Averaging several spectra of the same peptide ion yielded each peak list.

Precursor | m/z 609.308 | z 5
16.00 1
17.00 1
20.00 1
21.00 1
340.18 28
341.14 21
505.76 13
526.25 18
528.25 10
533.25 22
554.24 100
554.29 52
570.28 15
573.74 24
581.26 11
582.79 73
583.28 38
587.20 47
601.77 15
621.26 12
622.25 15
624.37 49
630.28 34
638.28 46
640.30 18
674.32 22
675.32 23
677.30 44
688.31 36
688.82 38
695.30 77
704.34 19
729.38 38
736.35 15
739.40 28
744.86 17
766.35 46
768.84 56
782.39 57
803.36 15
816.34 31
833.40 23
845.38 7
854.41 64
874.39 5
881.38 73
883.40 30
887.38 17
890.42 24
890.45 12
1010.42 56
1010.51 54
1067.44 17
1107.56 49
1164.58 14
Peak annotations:
  582.79 y11++
  854.41 y7+
  1010.51 y9+
  554.29 y10++
  624.37 y5+
  1107.56 y10+
  587.20 internal-PDQMD
  688.82 b12++ M+1
  688.31 b12++
  816.34 b7+
  883.40 b15++
  739.40 y6+
  890.42 b24+++
  341.14 internal-PDQ
  887.38 b8+
  744.86 b13++
  736.35 b13-NH3++
  570.28 b5+
  1164.58 y11+
  505.76 y9++
  621.26 internal-PGVDDH
  528.25 internal-HIYN
  874.39 b15-H2O++
Likeliest peptide: TKPDQMDAITHHIYNLGPGVDDHLVQK [99%]
Mods: none | Share of listed intensity explained: 43% | Bond coverage: 13 of 26 | Residues whose order the peaks leave open: T1-Q5, M6-D7, I9-H12, Y14-N15, G19-V20, H23-L24, V25-K27

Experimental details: In terms of species, the sample is from Zea mays. Ion dissociation was performed by CID.